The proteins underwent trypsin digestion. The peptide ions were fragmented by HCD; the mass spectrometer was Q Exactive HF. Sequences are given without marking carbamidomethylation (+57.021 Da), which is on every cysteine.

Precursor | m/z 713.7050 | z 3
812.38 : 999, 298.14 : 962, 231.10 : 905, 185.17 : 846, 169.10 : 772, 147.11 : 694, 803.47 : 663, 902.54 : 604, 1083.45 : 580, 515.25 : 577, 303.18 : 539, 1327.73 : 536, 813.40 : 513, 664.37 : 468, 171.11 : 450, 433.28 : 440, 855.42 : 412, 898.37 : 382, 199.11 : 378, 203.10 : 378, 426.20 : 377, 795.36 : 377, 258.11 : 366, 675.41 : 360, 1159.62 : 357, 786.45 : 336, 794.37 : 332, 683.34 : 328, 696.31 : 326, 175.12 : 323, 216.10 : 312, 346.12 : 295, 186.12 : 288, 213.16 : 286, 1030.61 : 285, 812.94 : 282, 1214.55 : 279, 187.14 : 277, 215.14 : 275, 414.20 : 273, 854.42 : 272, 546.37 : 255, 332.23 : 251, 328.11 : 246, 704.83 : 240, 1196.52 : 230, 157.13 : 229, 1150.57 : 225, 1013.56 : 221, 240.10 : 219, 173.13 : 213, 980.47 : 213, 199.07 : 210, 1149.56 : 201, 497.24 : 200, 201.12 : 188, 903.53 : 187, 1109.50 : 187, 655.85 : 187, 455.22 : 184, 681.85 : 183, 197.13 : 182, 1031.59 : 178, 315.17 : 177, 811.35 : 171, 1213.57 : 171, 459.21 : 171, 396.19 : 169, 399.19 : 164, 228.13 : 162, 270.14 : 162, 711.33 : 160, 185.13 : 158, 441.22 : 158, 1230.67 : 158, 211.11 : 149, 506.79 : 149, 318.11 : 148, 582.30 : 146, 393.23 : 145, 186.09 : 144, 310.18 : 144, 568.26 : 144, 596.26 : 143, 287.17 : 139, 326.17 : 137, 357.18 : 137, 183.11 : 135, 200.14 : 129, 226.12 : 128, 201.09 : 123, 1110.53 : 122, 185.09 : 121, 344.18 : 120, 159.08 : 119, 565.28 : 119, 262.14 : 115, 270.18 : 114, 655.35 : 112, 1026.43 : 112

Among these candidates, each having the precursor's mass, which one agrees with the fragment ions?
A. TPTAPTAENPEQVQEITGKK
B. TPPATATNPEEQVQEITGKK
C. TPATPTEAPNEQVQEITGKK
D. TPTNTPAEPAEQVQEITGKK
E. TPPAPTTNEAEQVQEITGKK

D.

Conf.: confident
What each peak is: 147.11 (y(1)) | 171.11 (a(2)) | 199.11 (b(2)) | 270.14 (int(TPA)) | 287.17 (int(TGK)) | 298.14 (int(PAE)) | 326.17 (int(EIT-H2O)) | 332.23 (y(3)) | 344.18 (int(EIT)) | 357.18 (int(EQV)) | 393.23 (y(7)-H2O 2+) | 396.19 (b(4)-H2O) | 399.19 (int(TPAE)) | 414.20 (b(4)) | 426.20 (int(PAEQ)) | 433.28 (y(4)) | 497.24 (b(5)-H2O) | 506.79 (y(9)-H2O 2+) | 515.25 (b(5)) | 546.37 (y(5)) | 655.35 (y(12)-H2O 2+) | 655.85 (y(12)-NH3 2+) | 664.37 (y(12) 2+) | 675.41 (y(6)) | 683.34 (b(7)) | 786.45 (y(7)-NH3) | 794.37 (b(8)-H2O) | 795.36 (b(8)-NH3) | 803.47 (y(7)) | 812.38 (b(8)) | 812.94 (y(15) 2+) | 902.54 (y(8)) | 980.47 (b(10)) | 1013.56 (y(9)-NH3) | 1030.61 (y(9)) | 1109.50 (b(11)) | 1159.62 (y(10)) | 1230.67 (y(11)) | 1327.73 (y(12))